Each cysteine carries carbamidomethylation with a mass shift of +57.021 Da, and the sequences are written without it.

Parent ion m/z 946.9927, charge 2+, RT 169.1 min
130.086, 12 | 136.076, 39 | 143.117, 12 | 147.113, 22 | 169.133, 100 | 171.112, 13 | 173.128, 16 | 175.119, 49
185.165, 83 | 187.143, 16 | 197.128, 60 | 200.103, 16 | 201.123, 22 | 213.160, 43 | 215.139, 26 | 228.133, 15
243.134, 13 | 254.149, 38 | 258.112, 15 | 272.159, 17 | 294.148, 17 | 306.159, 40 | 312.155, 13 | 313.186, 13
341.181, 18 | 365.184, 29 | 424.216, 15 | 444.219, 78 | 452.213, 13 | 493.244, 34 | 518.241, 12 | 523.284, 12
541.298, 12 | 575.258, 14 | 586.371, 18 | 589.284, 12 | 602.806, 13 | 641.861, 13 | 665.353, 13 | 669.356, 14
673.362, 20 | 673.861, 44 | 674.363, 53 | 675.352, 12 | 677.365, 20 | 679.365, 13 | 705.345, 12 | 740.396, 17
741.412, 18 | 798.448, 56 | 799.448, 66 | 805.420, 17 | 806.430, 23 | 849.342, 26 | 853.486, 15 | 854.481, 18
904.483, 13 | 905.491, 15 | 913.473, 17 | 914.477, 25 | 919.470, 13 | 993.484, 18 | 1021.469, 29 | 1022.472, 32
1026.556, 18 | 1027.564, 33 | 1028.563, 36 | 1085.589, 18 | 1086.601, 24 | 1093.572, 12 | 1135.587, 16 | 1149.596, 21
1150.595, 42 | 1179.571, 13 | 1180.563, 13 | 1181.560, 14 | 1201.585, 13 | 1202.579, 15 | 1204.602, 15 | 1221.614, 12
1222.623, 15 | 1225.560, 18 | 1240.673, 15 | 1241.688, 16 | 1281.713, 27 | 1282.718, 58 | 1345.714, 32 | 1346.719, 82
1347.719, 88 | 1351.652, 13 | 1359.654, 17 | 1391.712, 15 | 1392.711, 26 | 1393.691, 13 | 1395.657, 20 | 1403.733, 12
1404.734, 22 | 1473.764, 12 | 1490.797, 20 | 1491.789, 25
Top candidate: TIGLLGLTFKPDTDDMR
Reliability: 0.90
Lower-ranked matches: -
Chemical formula: C83H137N21O27S; Calculated monoisotopic mass: 1891.9713 Da; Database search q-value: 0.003; Precursor neutral mass: 1891.971 Da
Assigned peaks: 175.119 -> y1 | 187.143 -> a2 | 197.128 -> b2-H2O | 215.139 -> b2 | 254.149 -> b3-H2O | 272.159 -> b3 | 306.159 -> y2 | 849.342 -> y7 | 1225.560 -> y10 | 1395.657 -> y12

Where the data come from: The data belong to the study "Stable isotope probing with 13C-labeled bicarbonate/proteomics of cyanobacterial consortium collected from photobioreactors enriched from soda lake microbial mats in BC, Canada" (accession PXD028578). The proteins underwent trypsin digestion. Which instrument and fragmentation? Q Exactive and HCD.